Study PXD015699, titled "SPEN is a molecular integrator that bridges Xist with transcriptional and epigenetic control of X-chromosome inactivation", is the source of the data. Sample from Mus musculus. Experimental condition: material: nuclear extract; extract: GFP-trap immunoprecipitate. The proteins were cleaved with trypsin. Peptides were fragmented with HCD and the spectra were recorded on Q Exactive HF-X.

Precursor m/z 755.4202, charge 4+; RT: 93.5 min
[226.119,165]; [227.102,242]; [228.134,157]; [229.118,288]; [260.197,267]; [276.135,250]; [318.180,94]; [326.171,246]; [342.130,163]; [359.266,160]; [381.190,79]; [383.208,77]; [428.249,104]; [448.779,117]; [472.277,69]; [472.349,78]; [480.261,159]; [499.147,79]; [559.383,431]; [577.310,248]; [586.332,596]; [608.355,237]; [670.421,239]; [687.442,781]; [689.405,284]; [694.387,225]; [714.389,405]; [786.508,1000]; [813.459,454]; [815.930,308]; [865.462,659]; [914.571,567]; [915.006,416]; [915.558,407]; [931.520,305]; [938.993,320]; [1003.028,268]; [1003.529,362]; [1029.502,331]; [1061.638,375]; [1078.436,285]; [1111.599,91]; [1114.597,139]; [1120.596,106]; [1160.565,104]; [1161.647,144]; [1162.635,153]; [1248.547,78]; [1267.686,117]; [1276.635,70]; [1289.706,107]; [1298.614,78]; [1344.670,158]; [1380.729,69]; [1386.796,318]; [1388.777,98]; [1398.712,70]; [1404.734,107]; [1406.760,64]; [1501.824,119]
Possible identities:
  DIPPWVKVPEDLKDPEVFQVQSLVLK: very high
PTMs: none | Matched intensity: 52% | Backbone bonds with an ion: 13 of 25 | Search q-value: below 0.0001 | Species: Mus musculus | Residues whose order the peaks leave open: D1-I2, P4-K13, E16-V17, L25-K26
Ions assigned: 227.10 internal PE; 228.13 internal QV; 229.12 b(2); 260.20 y(2); 276.14 internal FQ; 326.17 b(3); 342.13 internal PED; 359.27 y(3); 381.19 internal PPW; 383.21 internal PWV; 428.25 internal VQSL; 448.78 y(8)-H2O++; 472.35 y(4); 480.26 internal PPWV; 559.38 y(5); 577.31 b(15)+++; 608.36 internal PPWVK; 670.42 y(6)-NH3; 687.44 y(6); 786.51 y(7); 865.46 b(15)++; 914.57 y(8); 1061.64 y(9); 1289.71 y(22)-H2O++; 1386.80 y(12); 1501.82 y(13)